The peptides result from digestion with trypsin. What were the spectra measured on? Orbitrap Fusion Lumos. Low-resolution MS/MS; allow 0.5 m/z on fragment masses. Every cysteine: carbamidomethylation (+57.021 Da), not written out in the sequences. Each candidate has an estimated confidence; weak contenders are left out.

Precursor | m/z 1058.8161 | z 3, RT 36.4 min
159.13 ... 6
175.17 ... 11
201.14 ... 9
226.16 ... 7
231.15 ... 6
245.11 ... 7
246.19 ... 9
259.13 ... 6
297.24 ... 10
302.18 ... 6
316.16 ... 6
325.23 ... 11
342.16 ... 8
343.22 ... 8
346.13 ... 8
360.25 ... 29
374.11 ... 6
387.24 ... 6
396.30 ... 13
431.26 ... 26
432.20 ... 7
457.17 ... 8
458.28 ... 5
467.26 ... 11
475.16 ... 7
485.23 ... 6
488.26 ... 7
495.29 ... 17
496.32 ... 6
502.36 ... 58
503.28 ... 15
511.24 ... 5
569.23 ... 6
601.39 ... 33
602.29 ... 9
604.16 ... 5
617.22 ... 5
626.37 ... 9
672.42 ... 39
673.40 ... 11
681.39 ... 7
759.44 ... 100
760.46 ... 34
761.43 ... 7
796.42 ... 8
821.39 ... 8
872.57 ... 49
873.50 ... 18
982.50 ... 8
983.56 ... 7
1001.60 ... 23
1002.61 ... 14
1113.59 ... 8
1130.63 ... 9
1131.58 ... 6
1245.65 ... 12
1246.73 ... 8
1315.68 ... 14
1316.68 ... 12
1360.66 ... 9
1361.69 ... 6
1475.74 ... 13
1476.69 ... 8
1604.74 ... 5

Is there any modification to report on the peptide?
No, none.

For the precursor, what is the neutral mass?
The expression (m/z − 1.00728) × 3 evaluates to 3173.426 Da.

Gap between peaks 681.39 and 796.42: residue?
Between the peaks lies a gap of 115.03, matching aspartate (D), for which the residue mass is 115.03.

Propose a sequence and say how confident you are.
AVGPAVWDWMSDIAAEDDDEEISAVAAGGAR - 0.99

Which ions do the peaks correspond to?
| m/z | ion |
|---|---|
| 759.44 | y9 |
| 502.36 | y6 |
| 872.57 | y10 |
| 672.42 | y8 |
| 760.46 | y9 13C |
| 601.39 | y7 |
| 360.25 | y4 |
| 431.26 | y5 |
| 1001.60 | y11 |
| 873.50 | y10 13C |
| 495.29 | b6 |
| 503.28 | y6 13C |
| 1315.68 | b12 |
| 1002.61 | y11 13C |
| 396.30 | b5 |
| 1475.74 | y15 |
| 1316.68 | b12 13C |
| 1245.65 | y13 |
| 467.26 | a6 |
| 325.23 | b4 |
| 175.17 | y1 |
| 673.40 | y8 13C |
| 297.24 | a4 |
| 1360.66 | y14 |
| 1130.63 | y12 |
| 602.29 | y7 13C |
| 246.19 | y2 |
| 1246.73 | y13 13C |
| 982.50 | b9 |
| 796.42 | b8 |
| 343.22 | y4-NH3 |
| 1476.69 | y15 13C |
| 1113.59 | b10 |
| 342.16 | y4-H2O |
| 432.20 | y5 13C |
| 681.39 | b7 |
| 1131.58 | y12 13C |
| 485.23 | y6-NH3 |
| 496.32 | b6 13C |
| 159.13 | immonium W |
| 1361.69 | y14 13C |
| 1604.74 | y16 |

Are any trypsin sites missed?
None were missed.

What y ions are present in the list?
y1, y2, y4, y5, y6, y7, y8, y9, y10, y11, y12, y13, y14, y15 and y16.

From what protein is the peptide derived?
Uncharacterized protein (CHLRE_16g659950v5, A8J8M5), residues 198 to 228 (shared; other genes: 1).